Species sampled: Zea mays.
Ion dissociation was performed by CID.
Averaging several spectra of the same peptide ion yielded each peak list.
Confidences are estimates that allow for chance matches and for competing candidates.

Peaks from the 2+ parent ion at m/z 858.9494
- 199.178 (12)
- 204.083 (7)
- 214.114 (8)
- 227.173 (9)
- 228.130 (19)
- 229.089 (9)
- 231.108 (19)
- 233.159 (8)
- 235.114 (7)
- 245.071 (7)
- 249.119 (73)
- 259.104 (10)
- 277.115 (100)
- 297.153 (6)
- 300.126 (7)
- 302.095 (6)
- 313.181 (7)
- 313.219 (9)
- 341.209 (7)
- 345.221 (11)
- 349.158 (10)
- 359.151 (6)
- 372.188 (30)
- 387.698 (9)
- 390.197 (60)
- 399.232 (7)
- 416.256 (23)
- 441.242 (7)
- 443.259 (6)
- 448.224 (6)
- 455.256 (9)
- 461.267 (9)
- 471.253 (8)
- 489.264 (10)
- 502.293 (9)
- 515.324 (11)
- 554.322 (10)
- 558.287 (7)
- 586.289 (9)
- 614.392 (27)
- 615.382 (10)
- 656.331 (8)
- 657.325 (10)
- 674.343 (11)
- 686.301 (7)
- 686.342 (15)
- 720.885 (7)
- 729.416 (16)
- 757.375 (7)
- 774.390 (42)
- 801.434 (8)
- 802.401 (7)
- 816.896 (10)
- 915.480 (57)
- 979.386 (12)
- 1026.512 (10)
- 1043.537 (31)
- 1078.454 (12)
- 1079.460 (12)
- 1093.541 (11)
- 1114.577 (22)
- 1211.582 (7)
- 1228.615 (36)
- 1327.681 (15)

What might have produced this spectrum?
EFLVNAQGEDVVAGIR, 99%

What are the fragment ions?
345.221 [y3], 416.256 [y4], 515.324 [y5], 614.392 [y6], 729.416 [y7], 915.480 [y9], 1043.537 [y10], 1114.577 [y11], 1228.615 [y12], 1327.681 [y13], 720.885 [y14++], 277.115 [b2], 390.197 [b3], 489.264 [b4], 674.343 [b6], 802.401 [b7], 399.232 [y4-NH3], 1026.512 [y10-NH3], 1211.582 [y12-NH3], 259.104 [b2-H2O], 372.188 [b3-H2O], 471.253 [b4-H2O], 656.331 [b6-H2O], 249.119 [a2], 461.267 [a4], 214.114 [internal-VN], 228.130 [internal-VAG], 245.071 [internal-ED], 302.095 [internal-GED], 341.209 [internal-VAGI]

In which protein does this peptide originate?
Pyruvate, phosphate dikinase 1, chloroplastic (PPDK1, P11155), residues 345 to 360; number of other genes with the same peptide: 1.

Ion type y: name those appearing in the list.
y3, y4, y5, y6, y7, y9, y10, y11, y12, y13 and y14.

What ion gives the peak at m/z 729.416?
The ion y7 accounts for m/z 729.416: the last 7 residues (DVVAGIR), charge 1+.

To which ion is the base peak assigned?
Peak m/z 277.115 -> b2: the first 2 residues (EF), charge 1+.